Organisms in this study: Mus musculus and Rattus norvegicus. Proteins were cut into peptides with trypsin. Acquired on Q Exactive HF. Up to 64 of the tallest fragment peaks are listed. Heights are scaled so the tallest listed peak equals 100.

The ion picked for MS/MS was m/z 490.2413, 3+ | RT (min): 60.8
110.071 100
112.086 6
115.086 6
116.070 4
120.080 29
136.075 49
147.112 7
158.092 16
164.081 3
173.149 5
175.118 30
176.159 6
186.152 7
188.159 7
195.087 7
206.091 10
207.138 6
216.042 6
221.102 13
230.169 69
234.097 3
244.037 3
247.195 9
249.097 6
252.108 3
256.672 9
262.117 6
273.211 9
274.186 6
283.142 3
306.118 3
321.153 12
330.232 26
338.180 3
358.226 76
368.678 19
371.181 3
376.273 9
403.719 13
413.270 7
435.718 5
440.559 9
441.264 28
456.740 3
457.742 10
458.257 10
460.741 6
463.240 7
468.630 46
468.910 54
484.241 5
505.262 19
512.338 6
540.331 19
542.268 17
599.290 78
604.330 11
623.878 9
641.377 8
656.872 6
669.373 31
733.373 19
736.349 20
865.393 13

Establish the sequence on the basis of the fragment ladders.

Neutral precursor mass: 1467.702 Da, from m/z 490.2413 at charge 3+.

y series from the C-terminal end, starting value H2O + H+ (19.018):
y1 175.118: +156.100 = R
y2 338.180: +163.062 = Y
y4 542.268: +204.088 = a gap that may be F + G (this step gives no order)
y5 599.290: +57.022 = G
y6 736.349: +137.059 = H
y7 865.393: +129.044 = E
Intact peptide (MH+) less the final y ion: 603.32 = a gap that this step does not resolve

The b-ion series, read from the N-terminus, with a start of 1.007 (one proton):
b1 358.226: +357.219 = Q with the terminal +229.16
b2 505.262: +147.036 = M(+15.99)
b3 604.330: +99.068 = V
b4 733.373: +129.043 = E

Combined: [+229.1629]-QM[+15.9949]VEHG<204.088>YR. These steps give only the mass of each gap.

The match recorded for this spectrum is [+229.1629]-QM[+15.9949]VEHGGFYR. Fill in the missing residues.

Gap 204.088 -> GF (204.090)
Peptide mass: 1467.713 Da (calculated).

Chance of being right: 99%
Peak labels:
* 110.071 = imm H
* 112.086 = imm R-17
* 120.080 = imm F
* 136.075 = imm Y
* 158.092 = y1-17
* 175.118 = y1
* 195.087 = HG internal
* 230.169 = cleaved tag
* 252.108 = HGG internal
* 262.117 = GGF internal
* 321.153 = y2-17
* 330.232 = a1
* 338.180 = y2
* 358.226 = b1
* 368.678 = y6^2
* 435.718 = b5^2
* 441.264 = b2-64
* 468.910 = p-64^3
* 484.241 = p-18^3
* 505.262 = b2
* 540.331 = b3-64
* 542.268 = y4
* 599.290 = y5
* 604.330 = b3
* 669.373 = b4-64
* 733.373 = b4
* 736.349 = y6
* 865.393 = y7